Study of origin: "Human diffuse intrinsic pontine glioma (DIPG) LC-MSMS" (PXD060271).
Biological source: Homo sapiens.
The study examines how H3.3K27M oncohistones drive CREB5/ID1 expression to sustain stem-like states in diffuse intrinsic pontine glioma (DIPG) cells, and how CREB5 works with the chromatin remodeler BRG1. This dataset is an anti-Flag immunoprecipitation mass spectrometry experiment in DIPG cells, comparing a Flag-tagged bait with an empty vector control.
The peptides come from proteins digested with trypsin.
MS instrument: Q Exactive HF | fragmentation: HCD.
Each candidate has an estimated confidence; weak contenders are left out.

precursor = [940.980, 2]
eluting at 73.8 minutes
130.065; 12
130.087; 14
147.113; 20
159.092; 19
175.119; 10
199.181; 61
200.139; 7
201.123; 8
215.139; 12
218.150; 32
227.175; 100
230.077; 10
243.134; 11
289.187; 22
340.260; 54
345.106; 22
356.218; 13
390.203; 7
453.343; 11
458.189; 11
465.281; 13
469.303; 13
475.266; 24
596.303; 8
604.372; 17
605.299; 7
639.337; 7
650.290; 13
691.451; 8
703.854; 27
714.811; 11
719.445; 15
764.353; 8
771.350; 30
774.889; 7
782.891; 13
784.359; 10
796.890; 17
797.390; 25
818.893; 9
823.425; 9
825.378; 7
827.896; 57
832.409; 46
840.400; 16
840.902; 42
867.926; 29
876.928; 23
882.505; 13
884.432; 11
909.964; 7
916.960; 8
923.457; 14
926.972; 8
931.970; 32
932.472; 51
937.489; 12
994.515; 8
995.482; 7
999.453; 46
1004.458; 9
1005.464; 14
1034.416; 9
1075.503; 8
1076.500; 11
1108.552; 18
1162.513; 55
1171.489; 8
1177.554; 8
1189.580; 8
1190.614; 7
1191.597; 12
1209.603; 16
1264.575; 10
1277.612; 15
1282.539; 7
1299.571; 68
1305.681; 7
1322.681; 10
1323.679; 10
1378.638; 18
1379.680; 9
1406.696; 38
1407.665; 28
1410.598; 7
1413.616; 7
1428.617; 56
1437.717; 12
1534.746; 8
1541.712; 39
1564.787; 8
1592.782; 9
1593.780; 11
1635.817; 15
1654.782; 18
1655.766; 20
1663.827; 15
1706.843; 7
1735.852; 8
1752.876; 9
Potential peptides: no reliable match